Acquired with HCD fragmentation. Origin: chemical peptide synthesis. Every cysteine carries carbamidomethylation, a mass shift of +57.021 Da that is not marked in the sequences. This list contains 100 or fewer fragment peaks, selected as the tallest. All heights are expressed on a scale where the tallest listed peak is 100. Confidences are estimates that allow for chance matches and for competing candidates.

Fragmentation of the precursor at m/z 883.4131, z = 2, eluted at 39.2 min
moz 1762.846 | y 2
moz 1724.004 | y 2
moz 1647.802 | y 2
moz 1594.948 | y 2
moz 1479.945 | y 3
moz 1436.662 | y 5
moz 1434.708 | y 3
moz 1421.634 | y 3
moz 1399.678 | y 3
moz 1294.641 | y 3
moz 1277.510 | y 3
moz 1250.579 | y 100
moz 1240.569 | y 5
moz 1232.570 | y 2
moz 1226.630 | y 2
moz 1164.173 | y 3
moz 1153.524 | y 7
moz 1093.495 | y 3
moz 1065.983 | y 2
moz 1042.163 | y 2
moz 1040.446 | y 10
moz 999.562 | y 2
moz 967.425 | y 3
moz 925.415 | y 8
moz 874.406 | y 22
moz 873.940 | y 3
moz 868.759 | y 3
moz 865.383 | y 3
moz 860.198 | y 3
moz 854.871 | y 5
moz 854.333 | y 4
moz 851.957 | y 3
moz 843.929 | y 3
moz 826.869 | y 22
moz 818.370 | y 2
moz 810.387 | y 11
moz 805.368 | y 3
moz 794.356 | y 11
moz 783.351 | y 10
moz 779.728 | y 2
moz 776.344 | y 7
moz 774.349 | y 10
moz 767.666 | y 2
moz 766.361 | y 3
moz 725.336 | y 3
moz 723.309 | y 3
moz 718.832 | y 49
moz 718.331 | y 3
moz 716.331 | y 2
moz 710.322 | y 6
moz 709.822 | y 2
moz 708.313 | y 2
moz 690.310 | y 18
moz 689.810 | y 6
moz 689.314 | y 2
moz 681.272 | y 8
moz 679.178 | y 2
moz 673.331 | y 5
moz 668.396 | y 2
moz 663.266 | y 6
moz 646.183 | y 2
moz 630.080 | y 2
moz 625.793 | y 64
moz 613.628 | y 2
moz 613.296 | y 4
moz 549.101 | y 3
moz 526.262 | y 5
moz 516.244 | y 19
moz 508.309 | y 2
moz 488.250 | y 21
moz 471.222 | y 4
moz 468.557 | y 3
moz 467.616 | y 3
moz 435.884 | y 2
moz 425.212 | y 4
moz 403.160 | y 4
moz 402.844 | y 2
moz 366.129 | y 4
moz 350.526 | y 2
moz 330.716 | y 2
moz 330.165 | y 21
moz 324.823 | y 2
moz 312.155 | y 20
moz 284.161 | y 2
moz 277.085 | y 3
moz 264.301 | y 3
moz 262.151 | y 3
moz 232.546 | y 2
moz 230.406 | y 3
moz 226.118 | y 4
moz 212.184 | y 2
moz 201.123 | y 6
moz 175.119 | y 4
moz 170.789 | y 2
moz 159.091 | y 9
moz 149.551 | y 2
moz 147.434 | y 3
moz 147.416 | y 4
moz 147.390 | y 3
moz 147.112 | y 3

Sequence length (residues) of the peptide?
14 residues long.

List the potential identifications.
1. ISEWPIDDHFTYSR (99%)

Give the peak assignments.
159.09 [imm W], 175.12 [y1], 201.12 [b2], 262.15 [y2], 312.16 [b3-H2O], 330.17 [b3], 403.16 [int SEW], 425.21 [y3], 488.25 [a4], 516.24 [b4], 526.26 [y4], 613.30 [b5], 625.79 [y10²⁺], 673.33 [y5], 709.82 [y11-H2O²⁺], 710.32 [y11-NH3²⁺], 718.83 [y11²⁺], 774.35 [y12-H2O²⁺], 783.35 [y12²⁺], 810.39 [y6], 826.87 [y13²⁺], 874.41 [precursor-H2O²⁺], 925.42 [y7], 1040.45 [y8], 1093.50 [b9], 1153.52 [y9], 1232.57 [y10-H2O], 1240.57 [b10], 1250.58 [y10], 1436.66 [y11]

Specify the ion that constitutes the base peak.
The ion y10 gives the peak at m/z 1250.579; it corresponds to the last 10 residues (PIDDHFTYSR), charge 1+.